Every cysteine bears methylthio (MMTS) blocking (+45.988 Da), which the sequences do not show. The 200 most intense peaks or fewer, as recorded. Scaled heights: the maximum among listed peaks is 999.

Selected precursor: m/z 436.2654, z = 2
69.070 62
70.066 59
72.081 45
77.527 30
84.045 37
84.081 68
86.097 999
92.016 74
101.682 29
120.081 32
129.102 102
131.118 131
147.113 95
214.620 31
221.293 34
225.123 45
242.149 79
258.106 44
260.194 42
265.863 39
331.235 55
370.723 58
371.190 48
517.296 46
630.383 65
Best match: IQIADAIK
Probability: 98%
Monoisotopic mass: 870.5175 Da; Precursor mass error: -1.4 ppm; Bond coverage: 5 of 7; Protein match: Peroxiredoxin-5 (LOC103507956, A0A1S3CZ07); Protein positions: 41-48; Protein's organism: Diaphorina citri; Measured neutral mass: 870.516 Da; Residues whose order the peaks leave open: I1-Q2, A4-D5
Fragment annotation:
147.113  y1
260.194  y2
331.235  y3
517.296  y5
630.383  y6
242.149  b2
129.102  y1-H2O
370.723  y7-H2O^2+
225.123  b2-NH3
258.106  internal ADA
371.190  internal IADA
84.045  Q-NH3 immonium
84.081  K-NH3 immonium
86.097  L/I immonium

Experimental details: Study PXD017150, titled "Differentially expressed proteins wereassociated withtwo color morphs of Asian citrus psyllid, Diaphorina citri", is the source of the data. The sample was taken from Diaphorina citri. Digestion enzyme: trypsin. Tandem mass spectra were obtained on Q Exactive.